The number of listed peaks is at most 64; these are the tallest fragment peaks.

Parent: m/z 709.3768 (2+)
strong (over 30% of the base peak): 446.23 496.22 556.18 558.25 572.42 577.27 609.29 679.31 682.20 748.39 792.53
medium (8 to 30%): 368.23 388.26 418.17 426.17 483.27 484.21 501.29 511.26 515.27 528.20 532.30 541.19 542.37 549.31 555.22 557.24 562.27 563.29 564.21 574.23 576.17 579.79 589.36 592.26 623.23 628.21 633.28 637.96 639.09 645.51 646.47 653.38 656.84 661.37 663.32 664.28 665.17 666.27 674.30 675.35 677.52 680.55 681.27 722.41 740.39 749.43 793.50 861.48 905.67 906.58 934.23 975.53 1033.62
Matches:
1. LESLNLSVNC[Carbamidomethyl]IR | 0.90
Modifications: carbamidomethylation on C10; Elemental formula: C59H104N18O20S; Error: -0.3 ppm; Matched intensity: 12%; Protein match: Leucine-rich repeat protein (TCDM_06270, V5BCB6); Precursor neutral mass: 1416.739 Da; Order taken from the database: L1-L4, N9-R12
Fragment matches: 562.27 = y4, 661.37 = y5, 740.39 = b7-NH3, 748.39 = y6, 749.43 = y6 iso1, 861.48 = y7, 975.53 = y8

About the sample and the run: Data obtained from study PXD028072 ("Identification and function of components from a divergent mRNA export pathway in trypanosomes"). The sample was taken from Trypanosoma cruzi Dm28c. Conditions of this sample: strain: Dm28c; genotype: wild type. The protease used was trypsin. The instrument in this experiment was LTQ Orbitrap XL ETD. Expect fragment mass errors of up to 0.5 m/z.